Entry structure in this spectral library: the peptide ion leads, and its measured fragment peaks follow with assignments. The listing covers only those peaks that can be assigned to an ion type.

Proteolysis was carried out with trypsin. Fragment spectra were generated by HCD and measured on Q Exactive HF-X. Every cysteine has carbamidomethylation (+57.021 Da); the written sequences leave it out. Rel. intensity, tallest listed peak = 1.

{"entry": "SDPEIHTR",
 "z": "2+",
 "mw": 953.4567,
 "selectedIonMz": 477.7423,
 "ions": [[102.057, 0.047, "imm. E"], [110.073, 0.091, "imm. H"], [175.074, 0.125, "a2"], [175.121, 0.092, "y1"], [199.111, 0.102, "internal PE-CO"], [203.069, 0.124, "b2"], [227.106, 0.220, "internal PE"], [251.154, 0.029, "internal IH"], [263.662, 0.024, "y4(2+)"], [276.171, 0.062, "y2"], [340.192, 0.028, "internal PEI"], [367.706, 0.058, "y6-H2O(2+)"], [376.711, 1.000, "y6(2+)"], [413.232, 0.176, "y3"], [434.227, 0.053, "y7(2+)"], [526.317, 0.289, "y4"], [655.361, 0.167, "y5"], [735.387, 0.023, "y6-NH3"], [752.415, 0.317, "y6"]]}
Confidence: 0.99